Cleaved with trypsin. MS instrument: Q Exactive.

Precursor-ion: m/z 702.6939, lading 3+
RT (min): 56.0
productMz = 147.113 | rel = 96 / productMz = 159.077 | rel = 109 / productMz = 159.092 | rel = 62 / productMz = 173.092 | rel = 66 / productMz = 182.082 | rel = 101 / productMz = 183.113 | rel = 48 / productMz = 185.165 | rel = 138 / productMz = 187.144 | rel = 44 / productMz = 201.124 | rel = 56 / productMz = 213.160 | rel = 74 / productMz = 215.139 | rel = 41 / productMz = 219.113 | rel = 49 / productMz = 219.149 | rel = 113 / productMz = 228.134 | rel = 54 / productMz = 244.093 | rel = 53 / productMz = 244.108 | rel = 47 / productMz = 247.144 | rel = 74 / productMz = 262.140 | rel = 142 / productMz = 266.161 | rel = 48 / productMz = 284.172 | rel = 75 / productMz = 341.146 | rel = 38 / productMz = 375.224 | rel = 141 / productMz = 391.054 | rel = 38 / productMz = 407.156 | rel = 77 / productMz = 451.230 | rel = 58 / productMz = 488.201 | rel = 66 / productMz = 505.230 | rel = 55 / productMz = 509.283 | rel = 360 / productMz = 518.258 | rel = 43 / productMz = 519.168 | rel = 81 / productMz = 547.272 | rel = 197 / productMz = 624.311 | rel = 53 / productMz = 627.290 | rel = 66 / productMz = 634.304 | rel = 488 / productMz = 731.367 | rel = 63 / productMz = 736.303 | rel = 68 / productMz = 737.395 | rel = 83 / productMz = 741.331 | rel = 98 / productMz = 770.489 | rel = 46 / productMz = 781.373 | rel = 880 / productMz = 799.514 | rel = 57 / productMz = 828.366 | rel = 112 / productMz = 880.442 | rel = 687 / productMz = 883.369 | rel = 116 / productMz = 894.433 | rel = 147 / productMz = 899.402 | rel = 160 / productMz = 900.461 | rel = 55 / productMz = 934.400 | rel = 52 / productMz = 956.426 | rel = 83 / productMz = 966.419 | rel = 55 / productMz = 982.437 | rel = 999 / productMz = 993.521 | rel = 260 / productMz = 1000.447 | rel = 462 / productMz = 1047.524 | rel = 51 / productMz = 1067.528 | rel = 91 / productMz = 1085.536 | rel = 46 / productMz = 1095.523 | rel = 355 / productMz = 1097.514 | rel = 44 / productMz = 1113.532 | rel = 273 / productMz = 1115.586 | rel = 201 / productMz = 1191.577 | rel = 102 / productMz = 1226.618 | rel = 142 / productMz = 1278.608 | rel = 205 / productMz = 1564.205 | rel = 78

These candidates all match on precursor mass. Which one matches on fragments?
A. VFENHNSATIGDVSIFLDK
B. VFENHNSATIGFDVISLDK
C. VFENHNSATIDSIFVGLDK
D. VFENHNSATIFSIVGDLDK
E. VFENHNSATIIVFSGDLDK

Answer: E (VFENHNSATIIVFSGDLDK). The number of matched b and y ions is 11 for A, 11 for B, 12 for C, 12 for D and 16 for E.

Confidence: 90%
Peaks accounted for: 147.113 y1; 159.077 SA internal; 173.092 AT internal; 185.165 IV-CO internal; 187.144 TI-CO internal; 213.160 IV internal; 215.139 TI internal; 219.149 a2; 244.093 EN internal; 247.144 b2; 262.140 y2; 375.224 y3; 407.156 FSGD internal; 547.272 y5; 627.290 b5; 634.304 y6; 741.331 b6; 781.373 y7; 828.366 b7; 880.442 y8; 899.402 b8; 982.437 b9-H2O; 993.521 y9; 1000.447 b9; 1085.536 a10; 1095.523 b10-H2O; 1113.532 b10; 1226.618 b11